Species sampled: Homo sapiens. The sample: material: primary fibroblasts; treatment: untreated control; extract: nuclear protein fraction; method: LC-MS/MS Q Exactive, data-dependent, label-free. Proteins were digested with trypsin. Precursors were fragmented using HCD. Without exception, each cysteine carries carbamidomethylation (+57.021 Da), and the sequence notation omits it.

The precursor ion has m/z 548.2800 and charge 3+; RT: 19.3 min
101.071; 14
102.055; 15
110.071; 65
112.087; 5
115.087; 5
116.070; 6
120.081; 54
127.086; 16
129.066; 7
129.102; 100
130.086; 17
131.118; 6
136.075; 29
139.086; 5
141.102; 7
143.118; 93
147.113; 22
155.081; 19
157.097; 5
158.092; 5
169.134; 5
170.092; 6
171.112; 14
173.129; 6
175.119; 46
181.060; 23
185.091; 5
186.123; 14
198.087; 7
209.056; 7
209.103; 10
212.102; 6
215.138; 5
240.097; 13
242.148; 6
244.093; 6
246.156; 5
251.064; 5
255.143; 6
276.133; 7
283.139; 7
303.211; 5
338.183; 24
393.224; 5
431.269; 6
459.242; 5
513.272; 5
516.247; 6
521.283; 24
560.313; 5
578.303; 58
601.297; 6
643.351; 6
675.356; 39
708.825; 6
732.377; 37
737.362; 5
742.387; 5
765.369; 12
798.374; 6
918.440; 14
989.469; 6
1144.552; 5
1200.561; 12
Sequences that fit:
  GISGKGPGAGEGPGGAFAR (prob. 0.99)
Calculated monoisotopic mass: 1641.8223 Da
Error: -2.5 ppm
Explained intensity: 55%
Backbone bonds with an ion: 11 of 18
Residues whose order the peaks leave open: G1-I2, S3-K5, G6-G8, G10-E11, G15-A16
Peak identities:
101.071; 14 = int(GA-CO)
102.055; 15 = imm. E
110.071; 65 = none
112.087; 5 = imm. R-NH3
115.087; 5 = none
116.070; 6 = none
120.081; 54 = imm. F
127.086; 16 = int(GP-CO)
129.066; 7 = int(GA)
129.102; 100 = none
130.086; 17 = none
131.118; 6 = none
136.075; 29 = none
139.086; 5 = none
141.102; 7 = none
143.118; 93 = a2
147.113; 22 = none
155.081; 19 = int(GP)
157.097; 5 = none
158.092; 5 = y1-NH3
169.134; 5 = none
170.092; 6 = none
171.112; 14 = b2
173.129; 6 = none
175.119; 46 = y1
181.060; 23 = none
185.091; 5 = none
186.123; 14 = int(GK)
198.087; 7 = none
209.056; 7 = none
209.103; 10 = none
212.102; 6 = int(GPG)
215.138; 5 = none
240.097; 13 = none
242.148; 6 = none
244.093; 6 = int(GEG)
246.156; 5 = y2
251.064; 5 = none
255.143; 6 = none
276.133; 7 = int(GAF)
283.139; 7 = int(GPGA)
303.211; 5 = none
338.183; 24 = y7^2
393.224; 5 = y3
431.269; 6 = none
459.242; 5 = none
513.272; 5 = none
516.247; 6 = none
521.283; 24 = y5
560.313; 5 = none
578.303; 58 = y6
601.297; 6 = none
643.351; 6 = none
675.356; 39 = y7
708.825; 6 = none
732.377; 37 = y8
737.362; 5 = none
742.387; 5 = none
765.369; 12 = none
798.374; 6 = none
918.440; 14 = y10
989.469; 6 = y11
1144.552; 5 = none
1200.561; 12 = y14